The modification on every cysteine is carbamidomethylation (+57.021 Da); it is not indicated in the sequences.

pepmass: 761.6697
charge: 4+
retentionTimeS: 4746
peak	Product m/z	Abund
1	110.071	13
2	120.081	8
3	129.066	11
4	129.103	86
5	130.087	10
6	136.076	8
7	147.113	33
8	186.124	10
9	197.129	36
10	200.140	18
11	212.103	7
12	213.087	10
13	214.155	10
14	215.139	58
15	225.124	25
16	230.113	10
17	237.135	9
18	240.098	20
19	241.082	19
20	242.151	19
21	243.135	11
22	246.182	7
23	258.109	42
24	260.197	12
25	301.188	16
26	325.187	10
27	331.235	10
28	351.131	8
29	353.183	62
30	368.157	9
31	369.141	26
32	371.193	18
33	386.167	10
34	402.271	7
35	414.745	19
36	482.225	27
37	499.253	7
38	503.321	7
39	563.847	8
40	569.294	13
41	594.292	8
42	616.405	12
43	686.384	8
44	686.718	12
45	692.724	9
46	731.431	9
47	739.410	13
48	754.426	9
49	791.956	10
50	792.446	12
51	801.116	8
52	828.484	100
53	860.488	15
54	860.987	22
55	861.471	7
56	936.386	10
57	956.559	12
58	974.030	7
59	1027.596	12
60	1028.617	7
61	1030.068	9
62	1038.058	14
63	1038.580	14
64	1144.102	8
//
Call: ELQEQLARQQVHVELDVAKPDLTAALK via the M+1 peak
Probability correct: 0.85
Molecular formula: C133H224N38O43 | Matched intensity: 69% | From protein: Glial fibrillary acidic protein (GFAP, P14136) | Order taken from the database: E1-L2, E4-V11, V13-D16, V17-K19
Matched peaks: 110.071 is H immonium | 129.103 is y1-H2O | 130.087 is y1-NH3 | 147.113 is y1 | 200.140 is internal AK | 213.087 is internal PD | 214.155 is internal LQ-CO | 215.139 is a2 | 225.124 is b2-H2O | 230.113 is internal QE-CO | 237.135 is internal VH | 240.098 is internal QE-H2O | 242.151 is internal LQ | 243.135 is b2 | 258.109 is internal QE | 260.197 is y2 | 331.235 is y3 | 353.183 is b3-H2O | 368.157 is internal QEQ-H2O | 371.193 is b3 | 386.167 is internal QEQ | 402.271 is y4 | 414.745 is y8++ | 482.225 is b4-H2O | 499.253 is internal LQEQ | 503.321 is y5 | 563.847 is y11++ | 569.294 is internal PDLTAA | 616.405 is y6 | 731.431 is y7 | 791.956 is y15++ | 828.484 is y8 | 860.488 is y16++ | 860.987 is y16++ M+1

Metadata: The analysed material came from Homo sapiens. A draft map of the human proteome built by deep proteomic profiling of 30 histologically normal human samples: 17 adult tissues, 7 fetal tissues and 6 purified primary blood cell types. Each sample was fractionated at protein level (SDS-PAGE gel) or peptide level (basic reversed-phase), and each fraction was analysed by high-resolution LC-MS/MS on two Orbitrap instruments. Sample conditions: clinical group: histologically normal; time: adult; material: spinal cord; extract: SDS-PAGE gel protein fractionation; method: gel fractionation, LTQ Orbitrap Elite; fraction: 16. Digestion of the proteins employed trypsin. Peptide fragmentation: HCD.